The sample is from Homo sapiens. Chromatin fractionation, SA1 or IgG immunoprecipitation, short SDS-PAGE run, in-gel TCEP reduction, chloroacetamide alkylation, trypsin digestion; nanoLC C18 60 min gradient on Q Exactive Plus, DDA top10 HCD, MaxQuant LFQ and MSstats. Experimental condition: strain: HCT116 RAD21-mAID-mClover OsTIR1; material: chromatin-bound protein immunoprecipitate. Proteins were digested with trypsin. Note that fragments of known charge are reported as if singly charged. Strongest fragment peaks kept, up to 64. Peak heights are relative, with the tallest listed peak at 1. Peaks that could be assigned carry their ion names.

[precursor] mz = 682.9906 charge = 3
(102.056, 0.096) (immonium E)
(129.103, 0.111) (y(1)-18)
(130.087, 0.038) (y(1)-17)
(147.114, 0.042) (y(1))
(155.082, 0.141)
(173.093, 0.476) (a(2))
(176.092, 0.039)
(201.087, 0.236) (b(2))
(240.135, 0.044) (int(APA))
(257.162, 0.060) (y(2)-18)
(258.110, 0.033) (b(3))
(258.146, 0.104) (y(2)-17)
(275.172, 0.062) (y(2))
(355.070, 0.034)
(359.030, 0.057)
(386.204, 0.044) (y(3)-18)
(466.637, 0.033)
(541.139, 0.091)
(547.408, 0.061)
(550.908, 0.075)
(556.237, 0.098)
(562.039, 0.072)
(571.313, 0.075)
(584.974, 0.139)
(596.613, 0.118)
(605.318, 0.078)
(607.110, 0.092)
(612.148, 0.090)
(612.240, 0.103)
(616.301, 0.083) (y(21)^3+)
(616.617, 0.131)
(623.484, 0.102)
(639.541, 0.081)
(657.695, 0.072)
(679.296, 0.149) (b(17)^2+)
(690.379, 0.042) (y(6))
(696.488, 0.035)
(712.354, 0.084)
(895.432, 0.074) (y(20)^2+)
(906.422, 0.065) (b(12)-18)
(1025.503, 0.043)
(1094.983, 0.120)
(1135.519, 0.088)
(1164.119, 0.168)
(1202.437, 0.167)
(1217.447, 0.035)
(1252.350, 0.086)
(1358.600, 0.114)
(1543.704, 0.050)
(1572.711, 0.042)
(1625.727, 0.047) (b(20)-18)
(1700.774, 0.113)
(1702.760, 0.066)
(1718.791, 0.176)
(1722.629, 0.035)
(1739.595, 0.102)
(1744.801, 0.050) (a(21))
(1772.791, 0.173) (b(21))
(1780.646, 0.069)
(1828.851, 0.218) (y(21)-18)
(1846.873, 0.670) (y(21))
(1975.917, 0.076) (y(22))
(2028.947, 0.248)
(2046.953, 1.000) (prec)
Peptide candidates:
1. AEGGGGGGRPGAPAAGDGKTEQK, carrying a sodium ion in place of a proton (+21.982 Da) at an undetermined site (low)
Measured neutral mass: 2045.950 Da